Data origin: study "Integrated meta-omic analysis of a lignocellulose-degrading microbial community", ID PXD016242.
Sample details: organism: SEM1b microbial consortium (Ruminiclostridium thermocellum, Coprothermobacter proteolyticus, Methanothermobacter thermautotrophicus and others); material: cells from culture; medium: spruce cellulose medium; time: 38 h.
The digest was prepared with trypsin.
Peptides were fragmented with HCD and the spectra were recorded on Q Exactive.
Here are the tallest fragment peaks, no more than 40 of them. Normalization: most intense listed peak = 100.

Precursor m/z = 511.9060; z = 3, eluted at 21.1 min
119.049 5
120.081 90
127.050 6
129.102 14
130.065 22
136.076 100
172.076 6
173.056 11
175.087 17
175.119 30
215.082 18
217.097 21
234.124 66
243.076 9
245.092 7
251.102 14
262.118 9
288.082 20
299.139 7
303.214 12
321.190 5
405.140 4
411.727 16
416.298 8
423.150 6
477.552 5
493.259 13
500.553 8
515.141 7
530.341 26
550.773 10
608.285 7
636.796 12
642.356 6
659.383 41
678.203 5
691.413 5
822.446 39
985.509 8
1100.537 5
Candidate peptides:
#1 NFGDDYYENLKR	0.99
Modifications: none; Calculated monoisotopic mass: 1532.6896 Da; Precursor error: +4.3 ppm; Matched intensity: 75%; Cleavages seen: 10 of 11; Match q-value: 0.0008; Measured neutral mass: 1532.696 Da
Fragment annotation: y1 = 175.119, y2 = 303.214, y3 = 416.298, y4 = 530.341, y5 = 659.383, y6 = 822.446, y6++ = 411.727, y7 = 985.509, y7++ = 493.259, y8 = 1100.537, y8++ = 550.773, y9++ = 608.285, y10++ = 636.796, b2 = 262.118, y5-NH3 = 642.356, y5-H2O++ = 321.190, b2-NH3 = 245.092, a2 = 234.124, int. GD = 173.056, int. GDD = 288.082, immonium F = 120.081, immonium Y = 136.076